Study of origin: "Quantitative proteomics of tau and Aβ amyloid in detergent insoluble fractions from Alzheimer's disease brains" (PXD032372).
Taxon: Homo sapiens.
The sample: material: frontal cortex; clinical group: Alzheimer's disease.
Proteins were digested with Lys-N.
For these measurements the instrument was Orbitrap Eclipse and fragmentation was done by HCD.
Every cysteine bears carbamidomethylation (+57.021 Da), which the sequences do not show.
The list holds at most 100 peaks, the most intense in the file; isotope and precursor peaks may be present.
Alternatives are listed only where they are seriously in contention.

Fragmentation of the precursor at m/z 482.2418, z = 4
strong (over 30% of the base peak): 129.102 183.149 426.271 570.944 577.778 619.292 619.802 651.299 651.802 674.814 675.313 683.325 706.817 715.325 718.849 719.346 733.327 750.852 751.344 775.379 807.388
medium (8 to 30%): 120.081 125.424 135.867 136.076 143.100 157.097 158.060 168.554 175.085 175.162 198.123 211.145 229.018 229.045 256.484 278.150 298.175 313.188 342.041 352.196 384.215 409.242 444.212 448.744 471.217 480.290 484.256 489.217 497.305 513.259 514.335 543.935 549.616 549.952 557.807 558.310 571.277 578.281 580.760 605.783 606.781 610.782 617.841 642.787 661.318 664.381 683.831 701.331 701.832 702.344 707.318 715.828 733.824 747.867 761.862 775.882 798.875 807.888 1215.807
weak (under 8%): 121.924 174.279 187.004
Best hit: KSPLAQM[+15.9949]EEERREHVA 0.99
Modifications: oxidation on M7 | Elemental formula: C79H132N26O28S | Calculated monoisotopic mass: 1924.9425 Da | Precursor error: -2.3 ppm | Share of listed intensity explained: 45% | Cleavages seen: 9 of 15 | Organism: Homo sapiens | Precursor neutral mass: 1924.938 Da
Explained peaks: 384.215: y6 2+, 256.484: y6 3+, 448.744: y7 2+, 513.259: y8 2+, 577.778: y9 2+, 651.299: y10 2+, 715.325: y11 2+, 750.852: y12 2+, 807.388: y13 2+, 570.944: y14 3+, 313.188: b3, 157.097: b3 2+, 426.271: b4, 497.305: b5, 642.787: y10-NH3 2+, 683.325: y11-CH4SO 2+, 706.817: y11-NH3 2+, 718.849: y12-CH4SO 2+, 798.875: y13-NH3 2+, 198.123: b2-H2O, 409.242: b4-NH3, 480.290: b5-NH3, 298.175: internal SPL, 571.277: y14 3+ isotope, 578.281: y9 2+ isotope, 651.802: y10 2+ isotope, 683.831: y11-CH4SO 2+ isotope, 707.318: y11-NH3 2+ isotope, 715.828: y11 2+ isotope, 719.346: y12-CH4SO 2+ isotope, 807.888: y13 2+ isotope